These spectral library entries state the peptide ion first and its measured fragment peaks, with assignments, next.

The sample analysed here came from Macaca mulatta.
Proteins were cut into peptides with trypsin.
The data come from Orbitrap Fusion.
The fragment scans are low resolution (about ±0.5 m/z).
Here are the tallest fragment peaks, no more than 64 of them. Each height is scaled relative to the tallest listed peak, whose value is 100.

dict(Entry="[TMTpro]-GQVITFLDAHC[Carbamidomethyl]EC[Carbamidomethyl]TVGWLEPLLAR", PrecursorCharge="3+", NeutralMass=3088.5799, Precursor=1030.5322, peaks={
    569.4: (36, "y5"),
    570.3: 19,
    698.4: (27, "y6"),
    699.3: (15, "y6 isotope"),
    702.4: (14, "b4"),
    811.5: (24, "y7"),
    812.5: 18,
    838.8: (23, "b12^2+"),
    849.7: 30,
    850.0: 34,
    850.4: 39,
    850.9: 33,
    868.8: 66,
    869.1: 100,
    869.4: 51,
    869.9: 27,
    918.4: 13,
    918.9: (19, "b13^2+"),
    956.5: (18, "y16^2+"),
    960.5: 14,
    969.0: (15, "b14^2+"),
    969.8: 16,
    972.4: 12,
    988.5: 18,
    994.8: 19,
    997.5: (20, "y8"),
    1007.4: 15,
    1009.4: (23, "b15-H2O^2+"),
    1010.0: 14,
    1010.4: 21,
    1047.0: 16,
    1047.5: (26, "b16^2+"),
    1054.6: (48, "y9"),
    1055.6: (39, "y9 isotope"),
    1072.9: 23,
    1077.0: 15,
    1126.5: 14,
    1132.7: 18,
    1140.5: (35, "b17^2+"),
    1141.1: 14,
    1151.0: 14,
    1153.6: (20, "y10"),
    1154.6: (13, "y10 isotope"),
    1178.6: (38, "b8"),
    1179.8: (15, "b8 isotope"),
    1197.0: (17, "b18^2+"),
    1209.1: 15,
    1229.4: 18,
    1249.7: (29, "b9"),
    1250.7: (24, "b9 isotope"),
    1261.5: (20, "b19^2+"),
    1262.1: 58,
    1273.6: 18,
    1274.2: 64,
    1274.6: 57,
    1275.1: 51,
    1302.6: 15,
    1303.2: 38,
    1303.7: 15,
    1466.3: 12,
    1467.2: 14,
    1467.7: 18,
    1703.8: (17, "y14"),
    1704.7: (21, "y14 isotope")
})
Reliability: 99%

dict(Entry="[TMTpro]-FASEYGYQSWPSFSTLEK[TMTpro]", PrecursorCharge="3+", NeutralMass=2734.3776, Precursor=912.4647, peaks={
    451.3: (25, "y1"),
    561.7: (12, "b7^2+"),
    562.3: (14, "y2-H2O"),
    579.3: 6,
    580.3: (83, "y2"),
    581.3: (18, "y2 isotope"),
    606.8: (45, "y8^2+"),
    607.3: 21,
    633.3: 6,
    660.3: (20, "b9-H2O^2+"),
    660.8: 17,
    669.3: (21, "b9^2+"),
    669.8: 6,
    693.4: (18, "y3"),
    699.8: (11, "y9^2+"),
    700.2: 7,
    739.3: (12, "b4"),
    743.4: (6, "y10^2+"),
    753.3: (48, "b10-H2O^2+"),
    753.8: 36,
    754.3: 11,
    762.4: (26, "b10^2+"),
    762.9: 8,
    769.5: 7,
    770.7: 14,
    794.6: (14, "y4"),
    845.4: (7, "b12-H2O^2+"),
    881.5: (20, "y5"),
    897.4: 9,
    900.9: 8,
    902.4: (9, "b5"),
    955.0: 6,
    959.5: (10, "b6"),
    959.9: 7,
    960.5: 8,
    971.9: (6, "b14^2+"),
    975.5: 7,
    1020.9: 6,
    1022.3: 7,
    1069.4: (40, "b16-H2O^2+"),
    1070.0: 61,
    1070.6: 28,
    1071.2: 7,
    1079.0: (9, "b16^2+"),
    1122.5: (11, "b7"),
    1123.4: (9, "b7 isotope"),
    1134.0: 8,
    1136.6: 12,
    1143.0: 7,
    1143.5: (8, "b17^2+"),
    1163.7: 10,
    1176.6: 6,
    1202.2: 9,
    1212.6: (100, "y8"),
    1213.7: (44, "y8 isotope"),
    1214.6: 9,
    1250.6: (20, "b8"),
    1251.6: (8, "b8 isotope"),
    1319.6: (22, "b9-H2O"),
    1320.6: (10, "b9-H2O isotope"),
    1337.5: (9, "b9"),
    1523.7: (68, "b10"),
    1524.7: (40, "b10 isotope"),
    1525.6: 14
})
Reliability: 99%

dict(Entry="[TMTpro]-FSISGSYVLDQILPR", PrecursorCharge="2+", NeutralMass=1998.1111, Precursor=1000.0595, peaks={
    451.2: 11,
    452.2: (16, "b1"),
    539.3: (16, "b2"),
    626.4: (100, "y5"),
    627.4: (28, "y5 isotope"),
    634.3: (10, "b3-H2O"),
    652.3: (13, "b3"),
    739.3: (15, "b4"),
    741.4: (14, "y6"),
    748.3: 10,
    778.9: 12,
    854.5: (17, "y7"),
    855.3: (8, "y7 isotope"),
    882.3: 20,
    921.0: 10,
    925.6: 12,
    957.1: 13,
    962.1: 10,
    964.7: 9,
    967.8: 8,
    980.6: 9,
    981.2: 12,
    982.5: 10,
    987.3: 15,
    989.3: 8,
    991.1: (9, "parent-H2O^2+"),
    1028.5: (10, "b7-H2O"),
    1036.5: 9,
    1040.4: 14,
    1049.5: 9,
    1058.9: 10,
    1075.4: 13,
    1084.9: 11,
    1087.6: 9,
    1108.7: 8,
    1116.6: (8, "y9"),
    1145.5: (10, "b8"),
    1146.5: 14,
    1258.2: 13,
    1260.6: (24, "y11"),
    1261.6: (8, "y11 isotope"),
    1347.7: (36, "y12"),
    1348.5: 12,
    1348.8: 19,
    1373.7: (63, "b10"),
    1374.7: (53, "b10 isotope"),
    1375.8: 8,
    1461.8: 8,
    1535.6: 13,
    1536.7: 8,
    1547.8: (26, "y14"),
    1548.8: 31,
    1614.8: (8, "b12"),
    1728.0: (10, "b13"),
    1729.0: 15,
    1838.0: 15,
    1838.9: 27,
    1840.0: 17,
    1841.1: 13,
    1842.0: 18,
    1843.0: 20,
    1844.0: 26,
    1845.0: 29,
    1846.0: 23
})
Reliability: 99%

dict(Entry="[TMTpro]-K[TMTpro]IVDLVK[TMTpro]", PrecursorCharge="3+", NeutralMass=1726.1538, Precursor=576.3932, peaks={
    369.3: (9, "b1^2+"),
    425.7: (11, "b2^2+"),
    426.3: 6,
    445.9: 7,
    451.3: (28, "y1"),
    452.3: (9, "y1 isotope"),
    474.9: 4,
    475.3: (23, "b3^2+"),
    475.8: 9,
    483.9: 11,
    484.3: 20,
    508.3: 8,
    512.7: 7,
    521.6: 18,
    522.0: 17,
    532.4: (15, "y2-H2O"),
    532.8: (100, "b4^2+"),
    533.4: 36,
    540.8: 8,
    544.3: 5,
    550.4: (13, "y2"),
    562.4: 5,
    565.1: 5,
    565.6: 28,
    569.8: 5,
    570.2: 17,
    570.6: 7,
    589.3: (16, "b5^2+"),
    589.9: 10,
    610.7: 5,
    638.4: 5,
    638.9: (21, "b6^2+"),
    639.4: 16,
    639.9: 8,
    647.3: 5,
    647.8: 5,
    662.4: 5,
    663.4: (55, "y3"),
    664.4: (10, "y3 isotope"),
    748.5: 7,
    749.5: 12,
    750.1: 7,
    775.0: 6,
    775.4: 6,
    777.6: 6,
    778.5: (23, "y4"),
    779.5: (6, "y4 isotope"),
    783.0: 20,
    783.5: 61,
    784.0: 86,
    784.5: 66,
    785.0: 35,
    785.5: 34,
    786.0: 53,
    786.5: 72,
    787.0: 56,
    787.5: 26,
    788.1: 4,
    877.6: (15, "y5"),
    990.5: (10, "y6"),
    991.5: 8,
    995.6: 4,
    996.5: 6,
    1064.6: (4, "b4")
})
Reliability: 99%